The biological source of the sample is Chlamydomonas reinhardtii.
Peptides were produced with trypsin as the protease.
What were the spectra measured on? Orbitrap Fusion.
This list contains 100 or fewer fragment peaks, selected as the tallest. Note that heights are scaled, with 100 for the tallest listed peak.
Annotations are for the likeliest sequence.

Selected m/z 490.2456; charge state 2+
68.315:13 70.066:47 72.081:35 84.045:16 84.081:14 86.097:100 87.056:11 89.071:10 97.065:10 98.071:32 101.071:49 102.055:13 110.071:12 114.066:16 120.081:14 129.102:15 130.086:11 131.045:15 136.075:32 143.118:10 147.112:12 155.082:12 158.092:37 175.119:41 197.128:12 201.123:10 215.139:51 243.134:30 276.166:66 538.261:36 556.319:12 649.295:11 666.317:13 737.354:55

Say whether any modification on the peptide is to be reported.
No modifications to list.

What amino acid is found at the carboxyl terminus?
R (arginine).

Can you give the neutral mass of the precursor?
Take the m/z, subtract 1.00728, multiply what remains by 2, and you get 978.477 Da.

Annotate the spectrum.
mz,ion
175.119,y1 +R
276.166,y2 +T
538.261,y4 +FD
666.317,y5 +Q
737.354,y6 +A
243.134,b2 +EL
158.092,y1-NH3
649.295,y5-NH3
102.055,a1
215.139,a2
84.045,immonium E-H2O
86.097,immonium L/I
101.071,immonium Q
120.081,immonium F

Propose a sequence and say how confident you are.
ELAQFDTR, 99%

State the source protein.
ADP-ribosylhydrolase ARH3 (CHLRE_06g278157v5, A0A2K3DNZ9), residues 418 to 425.